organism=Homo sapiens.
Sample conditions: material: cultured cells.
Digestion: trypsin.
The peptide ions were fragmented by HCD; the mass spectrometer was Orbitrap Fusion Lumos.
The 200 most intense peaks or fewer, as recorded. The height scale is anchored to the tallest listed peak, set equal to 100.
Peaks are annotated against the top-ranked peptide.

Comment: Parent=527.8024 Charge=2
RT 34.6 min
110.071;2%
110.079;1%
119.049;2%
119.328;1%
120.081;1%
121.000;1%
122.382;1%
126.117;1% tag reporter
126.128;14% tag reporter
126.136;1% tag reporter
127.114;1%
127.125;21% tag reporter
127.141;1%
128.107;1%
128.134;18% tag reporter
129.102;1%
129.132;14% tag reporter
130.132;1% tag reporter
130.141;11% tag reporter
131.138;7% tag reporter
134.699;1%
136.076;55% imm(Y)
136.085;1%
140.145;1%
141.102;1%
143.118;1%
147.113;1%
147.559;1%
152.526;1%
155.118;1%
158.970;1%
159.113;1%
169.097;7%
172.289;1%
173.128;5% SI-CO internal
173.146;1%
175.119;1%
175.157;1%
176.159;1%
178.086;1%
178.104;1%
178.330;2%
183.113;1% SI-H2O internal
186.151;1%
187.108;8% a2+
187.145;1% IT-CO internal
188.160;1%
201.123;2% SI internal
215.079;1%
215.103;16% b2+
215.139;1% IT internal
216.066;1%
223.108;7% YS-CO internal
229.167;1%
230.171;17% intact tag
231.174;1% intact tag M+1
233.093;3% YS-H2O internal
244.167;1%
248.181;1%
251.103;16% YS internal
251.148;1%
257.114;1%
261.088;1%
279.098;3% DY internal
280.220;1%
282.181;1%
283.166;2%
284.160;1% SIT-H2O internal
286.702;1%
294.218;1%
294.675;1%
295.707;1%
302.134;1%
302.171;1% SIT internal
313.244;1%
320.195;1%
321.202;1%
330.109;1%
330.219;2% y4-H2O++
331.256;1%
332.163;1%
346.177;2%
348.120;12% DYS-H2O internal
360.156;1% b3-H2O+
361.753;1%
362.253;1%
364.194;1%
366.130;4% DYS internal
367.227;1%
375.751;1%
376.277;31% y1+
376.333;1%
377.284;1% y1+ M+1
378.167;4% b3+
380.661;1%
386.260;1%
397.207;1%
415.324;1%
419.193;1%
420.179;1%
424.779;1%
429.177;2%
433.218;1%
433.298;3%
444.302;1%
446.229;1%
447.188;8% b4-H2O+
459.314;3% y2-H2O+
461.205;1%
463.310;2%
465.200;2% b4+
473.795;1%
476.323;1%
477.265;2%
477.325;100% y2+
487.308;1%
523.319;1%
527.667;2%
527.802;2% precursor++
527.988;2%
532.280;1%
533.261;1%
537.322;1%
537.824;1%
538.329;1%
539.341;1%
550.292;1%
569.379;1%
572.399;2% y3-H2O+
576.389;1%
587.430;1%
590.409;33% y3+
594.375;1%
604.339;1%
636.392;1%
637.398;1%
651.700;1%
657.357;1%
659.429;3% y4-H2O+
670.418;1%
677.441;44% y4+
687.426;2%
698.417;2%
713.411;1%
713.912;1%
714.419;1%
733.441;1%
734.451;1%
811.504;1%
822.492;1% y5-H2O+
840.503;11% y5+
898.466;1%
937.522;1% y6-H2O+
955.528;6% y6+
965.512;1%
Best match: VDYSITK(+229.16)
P(correct): 99%
Intensity explained: 82%
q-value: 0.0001
Protein match: Transformer-2 protein homolog alpha (TRA2A, Q13595)
Position in protein: 192-198
Precursor neutral mass: 1053.590 Da